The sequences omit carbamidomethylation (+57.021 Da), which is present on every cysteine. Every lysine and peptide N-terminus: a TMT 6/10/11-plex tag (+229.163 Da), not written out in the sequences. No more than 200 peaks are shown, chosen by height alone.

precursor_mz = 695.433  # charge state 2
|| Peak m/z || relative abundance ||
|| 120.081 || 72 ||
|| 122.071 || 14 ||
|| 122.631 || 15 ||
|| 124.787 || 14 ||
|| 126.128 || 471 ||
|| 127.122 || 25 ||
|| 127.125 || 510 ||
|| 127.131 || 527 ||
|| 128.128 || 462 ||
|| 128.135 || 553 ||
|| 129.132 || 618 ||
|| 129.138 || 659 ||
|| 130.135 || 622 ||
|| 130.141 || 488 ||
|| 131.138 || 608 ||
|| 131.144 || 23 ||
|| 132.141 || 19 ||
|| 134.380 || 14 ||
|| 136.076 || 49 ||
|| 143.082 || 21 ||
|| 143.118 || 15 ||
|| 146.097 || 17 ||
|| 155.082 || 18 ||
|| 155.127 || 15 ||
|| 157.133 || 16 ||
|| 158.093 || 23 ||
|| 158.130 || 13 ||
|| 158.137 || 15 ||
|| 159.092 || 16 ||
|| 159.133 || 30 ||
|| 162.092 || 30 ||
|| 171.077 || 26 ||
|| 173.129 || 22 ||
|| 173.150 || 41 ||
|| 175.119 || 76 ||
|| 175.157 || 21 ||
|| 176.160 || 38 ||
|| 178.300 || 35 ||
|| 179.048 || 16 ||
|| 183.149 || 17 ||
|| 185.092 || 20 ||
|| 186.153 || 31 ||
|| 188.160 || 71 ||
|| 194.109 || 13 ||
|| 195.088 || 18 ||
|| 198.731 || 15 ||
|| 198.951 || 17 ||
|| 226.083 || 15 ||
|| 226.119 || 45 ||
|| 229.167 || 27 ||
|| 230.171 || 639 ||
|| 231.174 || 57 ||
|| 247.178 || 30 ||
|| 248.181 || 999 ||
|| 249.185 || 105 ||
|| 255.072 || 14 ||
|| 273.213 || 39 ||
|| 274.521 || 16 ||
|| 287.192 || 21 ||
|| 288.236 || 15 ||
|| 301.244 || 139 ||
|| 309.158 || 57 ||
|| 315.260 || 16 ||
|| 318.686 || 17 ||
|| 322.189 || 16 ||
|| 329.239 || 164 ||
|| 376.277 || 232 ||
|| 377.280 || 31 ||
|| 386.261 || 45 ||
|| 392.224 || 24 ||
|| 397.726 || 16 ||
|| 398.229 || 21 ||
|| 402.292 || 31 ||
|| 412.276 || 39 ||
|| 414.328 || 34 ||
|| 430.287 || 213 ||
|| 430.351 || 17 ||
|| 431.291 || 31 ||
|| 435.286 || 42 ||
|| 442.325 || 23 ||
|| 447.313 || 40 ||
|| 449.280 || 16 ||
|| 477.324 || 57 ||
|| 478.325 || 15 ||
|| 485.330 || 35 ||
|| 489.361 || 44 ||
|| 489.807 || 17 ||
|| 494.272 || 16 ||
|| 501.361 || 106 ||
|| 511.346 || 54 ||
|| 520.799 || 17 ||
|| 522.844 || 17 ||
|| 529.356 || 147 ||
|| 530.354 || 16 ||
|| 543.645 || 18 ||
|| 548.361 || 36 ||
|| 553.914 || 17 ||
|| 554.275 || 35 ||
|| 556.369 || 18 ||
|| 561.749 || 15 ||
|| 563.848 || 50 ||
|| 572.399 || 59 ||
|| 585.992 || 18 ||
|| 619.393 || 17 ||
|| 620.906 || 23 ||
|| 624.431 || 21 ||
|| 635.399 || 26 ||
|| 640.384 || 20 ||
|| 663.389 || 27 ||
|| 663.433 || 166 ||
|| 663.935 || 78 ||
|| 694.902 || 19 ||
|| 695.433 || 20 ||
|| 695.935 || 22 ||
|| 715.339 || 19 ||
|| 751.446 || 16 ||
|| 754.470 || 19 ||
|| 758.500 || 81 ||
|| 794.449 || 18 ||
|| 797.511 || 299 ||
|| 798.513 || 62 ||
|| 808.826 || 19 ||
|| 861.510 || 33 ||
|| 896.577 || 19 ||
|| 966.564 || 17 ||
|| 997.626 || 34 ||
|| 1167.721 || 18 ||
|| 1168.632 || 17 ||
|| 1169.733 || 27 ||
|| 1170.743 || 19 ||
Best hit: VTVPQM(ox)IK (prob. 99%)
Elemental formula: C57[13C]8H114N12[15N]2O16S
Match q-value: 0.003
Annotated peaks: 129.138 [tag reporter] | 230.171 [cleaved tag] | 130.135 [tag reporter] | 129.132 [tag reporter] | 131.138 [tag reporter] | 128.135 [tag reporter] | 127.131 [tag reporter] | 127.125 [tag reporter] | 130.141 [tag reporter] | 126.128 [tag reporter] | 128.128 [tag reporter] | 797.511 [y5-CH4SO] | 376.277 [y1] | 430.287 [b2] | 663.433 [precursor-CH4SO²⁺] | 329.239 [b1] | 529.356 [b3] | 301.244 [a1] | 501.361 [a3] | 663.935 [precursor-CH4SO²⁺ iso1] | 798.513 [y5-CH4SO iso1] | 572.399 [y3-CH4SO] | 231.174 [cleaved tag iso1] | 511.346 [b3-H2O] | 489.361 [y2] | 412.276 [b2-H2O] | 997.626 [y7-CH4SO] | 861.510 [y5] | 402.292 [a2] | 431.291 [b2 iso1] | 377.280 [y1 iso1] | 127.122 [tag reporter] | 131.144 [tag reporter] | 695.935 [precursor²⁺ iso1] | 695.433 [precursor²⁺] | 754.470 [b5] | 132.141 [tag reporter iso1] | 896.577 [y6-CH4SO] | 530.354 [b3 iso1]

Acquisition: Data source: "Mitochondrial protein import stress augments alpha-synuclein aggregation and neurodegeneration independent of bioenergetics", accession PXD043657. Organism(s): Mus musculus. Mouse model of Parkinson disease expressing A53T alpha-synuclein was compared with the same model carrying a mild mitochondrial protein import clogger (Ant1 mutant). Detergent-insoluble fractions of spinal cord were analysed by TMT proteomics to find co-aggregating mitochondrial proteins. Sample conditions: material: spinal cord, Triton X-100 insoluble fraction; extract: 0.5% Triton X-100 insoluble fraction. The digestion used trypsin. Instrument | Orbitrap Fusion Lumos.